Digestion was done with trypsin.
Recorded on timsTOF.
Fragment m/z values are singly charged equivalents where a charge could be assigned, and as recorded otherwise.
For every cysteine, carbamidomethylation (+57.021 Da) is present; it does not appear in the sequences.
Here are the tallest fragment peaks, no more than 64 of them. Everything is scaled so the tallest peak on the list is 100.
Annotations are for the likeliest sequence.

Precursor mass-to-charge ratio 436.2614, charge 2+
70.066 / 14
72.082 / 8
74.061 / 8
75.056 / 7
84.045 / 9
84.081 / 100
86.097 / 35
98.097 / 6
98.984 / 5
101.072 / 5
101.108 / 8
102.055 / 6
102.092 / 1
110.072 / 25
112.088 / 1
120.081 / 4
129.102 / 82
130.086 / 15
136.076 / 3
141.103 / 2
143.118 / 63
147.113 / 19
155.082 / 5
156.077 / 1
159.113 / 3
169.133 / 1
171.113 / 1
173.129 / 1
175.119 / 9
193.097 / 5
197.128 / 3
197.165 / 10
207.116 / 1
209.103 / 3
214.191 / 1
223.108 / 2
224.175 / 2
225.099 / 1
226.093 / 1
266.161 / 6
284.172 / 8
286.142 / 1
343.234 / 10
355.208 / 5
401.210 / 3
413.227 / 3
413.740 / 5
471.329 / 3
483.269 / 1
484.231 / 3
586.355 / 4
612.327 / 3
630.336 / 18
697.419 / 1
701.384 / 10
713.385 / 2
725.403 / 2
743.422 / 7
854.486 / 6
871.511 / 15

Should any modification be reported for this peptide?
None.

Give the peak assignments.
{"y1": 147.113, "y2": 284.172, "y3": 355.208, "y4": 483.269, "y5": 630.336, "y6": 743.422, "b6": 725.403, "y1-H2O": 129.102, "y1-NH3": 130.086, "y2-H2O": 266.161, "b2-H2O": 224.175, "a1": 101.108, "a2": 214.191, "a6": 697.419, "parent": 871.511, "int(FQAH)": 484.231, "immonium Q-NH3": 84.045, "immonium K-NH3": 84.081, "immonium L/I": 86.097, "immonium Q": 101.072, "immonium H": 110.072, "immonium F": 120.081}

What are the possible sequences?
KIFQAHK (confidence 99%)

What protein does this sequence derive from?
Talin-1 (Tln1, P26039), residues 278 to 284.

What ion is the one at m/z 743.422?
The signal at m/z 743.422 is annotated y6: the last 6 residues (IFQAHK), charge 1+.

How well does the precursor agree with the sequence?
The mass error is +0.8 ppm, as the calculated m/z is 436.2611.

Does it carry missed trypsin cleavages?
The missed-cleavage count is 1, with no cut after K1.